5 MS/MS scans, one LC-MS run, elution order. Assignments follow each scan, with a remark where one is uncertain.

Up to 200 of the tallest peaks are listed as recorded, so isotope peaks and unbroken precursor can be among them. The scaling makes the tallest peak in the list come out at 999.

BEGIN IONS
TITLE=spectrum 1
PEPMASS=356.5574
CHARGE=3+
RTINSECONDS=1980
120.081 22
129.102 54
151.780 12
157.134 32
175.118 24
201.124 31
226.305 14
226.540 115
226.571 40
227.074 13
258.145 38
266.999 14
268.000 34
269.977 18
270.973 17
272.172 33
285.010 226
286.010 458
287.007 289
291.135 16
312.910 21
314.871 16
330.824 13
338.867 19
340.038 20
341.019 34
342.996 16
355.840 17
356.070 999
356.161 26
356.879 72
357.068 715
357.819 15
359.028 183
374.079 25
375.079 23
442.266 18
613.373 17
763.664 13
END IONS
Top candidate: AIKELQLPR 0.90
Elemental formula: C48H86N14O13 | Precursor error: +0.5 ppm | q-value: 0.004 | From protein: NADP-dependent oxidoreductase domain-containing protein (FOMPIDRAFT_1026259, S8DNT8)
Peak annotations: [(157.134, "a2"), (175.118, "y1"), (272.172, "y2"), (442.266, "b4")]

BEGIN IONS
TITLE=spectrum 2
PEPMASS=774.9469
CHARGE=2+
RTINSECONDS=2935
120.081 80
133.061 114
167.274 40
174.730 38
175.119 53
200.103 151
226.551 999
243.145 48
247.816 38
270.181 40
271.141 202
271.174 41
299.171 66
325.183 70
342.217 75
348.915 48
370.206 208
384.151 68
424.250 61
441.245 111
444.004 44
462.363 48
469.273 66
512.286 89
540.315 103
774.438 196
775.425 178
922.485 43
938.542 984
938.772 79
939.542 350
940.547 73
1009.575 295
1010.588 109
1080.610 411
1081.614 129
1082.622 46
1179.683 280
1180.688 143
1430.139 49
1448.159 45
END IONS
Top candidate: AGAAVVAAPIAPSQVAR 0.90
Elemental formula: C68H117N21O20 | Precursor error: +0.6 ppm | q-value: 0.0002 | From protein: Sulfate adenylyltransferase (MET3, S8FH60)
Peak annotations: [(175.119, "y1"), (200.103, "b3"), (243.145, "a4"), (270.181, "int. AVV"), (271.141, "b4"), (299.171, "int. QVA"), (370.206, "b5"), (469.273, "b6"), (540.315, "b7"), (938.542, "y9"), (939.542, "y9+i"), (940.547, "y9+2i"), (1009.575, "y10"), (1080.610, "y11"), (1081.614, "y11+i"), (1082.622, "y11+2i"), (1179.683, "y12"), (1180.688, "y12+i")]

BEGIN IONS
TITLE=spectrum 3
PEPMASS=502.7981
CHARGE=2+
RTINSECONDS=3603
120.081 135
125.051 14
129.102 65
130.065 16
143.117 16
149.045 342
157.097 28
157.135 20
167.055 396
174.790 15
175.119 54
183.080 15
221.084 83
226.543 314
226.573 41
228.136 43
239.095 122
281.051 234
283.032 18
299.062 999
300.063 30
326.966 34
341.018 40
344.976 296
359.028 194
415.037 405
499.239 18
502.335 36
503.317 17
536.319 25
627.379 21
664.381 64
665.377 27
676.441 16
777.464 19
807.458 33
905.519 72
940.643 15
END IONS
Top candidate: VGAIQTLFR 0.90
Elemental formula: C46H77N13O12 | Precursor error: +0.2 ppm | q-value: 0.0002
Peak annotations: [(120.081, "imm(F)"), (129.102, "a2"), (157.097, "b2"), (175.119, "y1"), (228.136, "b3"), (536.319, "y4"), (664.381, "y5"), (777.464, "y6"), (905.519, "y8")]

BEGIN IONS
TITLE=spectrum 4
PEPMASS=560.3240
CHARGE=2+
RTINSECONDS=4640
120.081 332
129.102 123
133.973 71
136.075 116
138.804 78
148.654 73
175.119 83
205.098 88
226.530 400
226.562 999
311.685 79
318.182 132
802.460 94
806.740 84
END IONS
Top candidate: FGLIQLVSDK 0.60 or other 0.40
Peak annotations: [(120.081, "imm(F)"), (129.102, "y1-H2O"), (205.098, "b2"), (318.182, "b3"), (802.460, "y7")]

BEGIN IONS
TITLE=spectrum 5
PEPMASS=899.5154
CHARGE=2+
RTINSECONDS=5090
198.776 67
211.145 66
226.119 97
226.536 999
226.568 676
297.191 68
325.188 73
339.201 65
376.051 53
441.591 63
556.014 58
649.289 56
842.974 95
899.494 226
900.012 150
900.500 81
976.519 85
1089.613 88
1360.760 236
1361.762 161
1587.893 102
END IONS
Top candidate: IPAGVGLTLNSLYINPR 0.90
Elemental formula: C82H136N22O23 | Precursor error: +0.8 ppm | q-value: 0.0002
Peak annotations: [(211.145, "b2"), (226.119, "int. PAG"), (325.188, "int. INP"), (339.201, "b4"), (842.974, "y16^2"), (976.519, "y8"), (1089.613, "y9"), (1360.760, "y12"), (1361.762, "y12+i"), (1587.893, "y15")]

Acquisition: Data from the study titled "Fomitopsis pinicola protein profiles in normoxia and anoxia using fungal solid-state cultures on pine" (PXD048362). The sample under study is from Fomitopsis pinicola. Protein digestion was performed with trypsin. Recorded on Orbitrap Exploris 480.